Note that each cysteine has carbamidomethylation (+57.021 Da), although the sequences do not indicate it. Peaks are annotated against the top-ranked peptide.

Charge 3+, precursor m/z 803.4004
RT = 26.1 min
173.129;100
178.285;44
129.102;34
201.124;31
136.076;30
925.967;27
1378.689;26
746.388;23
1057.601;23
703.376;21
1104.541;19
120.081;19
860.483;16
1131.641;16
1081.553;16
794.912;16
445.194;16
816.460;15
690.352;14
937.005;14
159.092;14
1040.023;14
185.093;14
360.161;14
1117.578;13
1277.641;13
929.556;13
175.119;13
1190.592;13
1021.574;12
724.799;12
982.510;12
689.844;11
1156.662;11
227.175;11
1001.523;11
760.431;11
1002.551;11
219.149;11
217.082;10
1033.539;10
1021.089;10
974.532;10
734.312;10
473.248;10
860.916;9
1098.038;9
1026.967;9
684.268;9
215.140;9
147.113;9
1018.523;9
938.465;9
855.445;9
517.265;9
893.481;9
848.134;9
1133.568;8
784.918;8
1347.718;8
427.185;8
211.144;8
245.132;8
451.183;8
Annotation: 173.13 = a2; 129.10 = y1-H2O; 201.12 = b2; 925.97 = y18²⁺; 1378.69 = y14; 746.39 = y15²⁺; 1104.54 = y21²⁺; 860.48 = y8; 445.19 = b4; 690.35 = y14²⁺ 13C; 1040.02 = y20²⁺; 360.16 = internal IDM; 1277.64 = y13; 1190.59 = y12; 982.51 = y19²⁺; 689.84 = y14²⁺; 473.25 = internal IDML; 147.11 = y1; 1133.57 = y11; 427.19 = b4-H2O
Peptide call: SLEDIDMLLTSGSADGSLQKAEK
Reliability: 99%
PTMs: none; Molecular formula: C100H170N26O40S; Theoretical neutral mass: 2407.1788 Da; Error: +0.2 ppm; Explained intensity: 43%; Bond coverage: 11 of 22; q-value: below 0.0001; Protein: Outer dynein arm-docking complex subunit 4 (Odad4, Q9D4B2); Protein's organism: Mus musculus; Neutral mass: 2407.179 Da; Order not shown by the fragments: S1-L2, D6-L8, S13-D15, G16-E22

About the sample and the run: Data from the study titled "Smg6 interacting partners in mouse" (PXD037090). This sample is of Mus musculus origin. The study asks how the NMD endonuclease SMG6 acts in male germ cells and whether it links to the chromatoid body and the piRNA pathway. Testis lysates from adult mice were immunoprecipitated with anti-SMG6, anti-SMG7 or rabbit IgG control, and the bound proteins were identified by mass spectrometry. Adult mouse testis lysate in nondenaturing buffer; IP with anti-SMG6, anti-SMG7 or rabbit IgG on Dynabeads Protein G; washed; nanoLC (C18, 30 min gradient) Orbitrap MS with HCD data-dependent acquisition. Sample conditions: material: chromatoid body from testis; genotype: control (Smg6 floxed, Ngn3-Cre negative); extract: DDX4 immunoprecipitation (chromatoid body isolation). Peptides were generated by digestion with trypsin. Acquisition: HCD on LTQ Orbitrap Elite.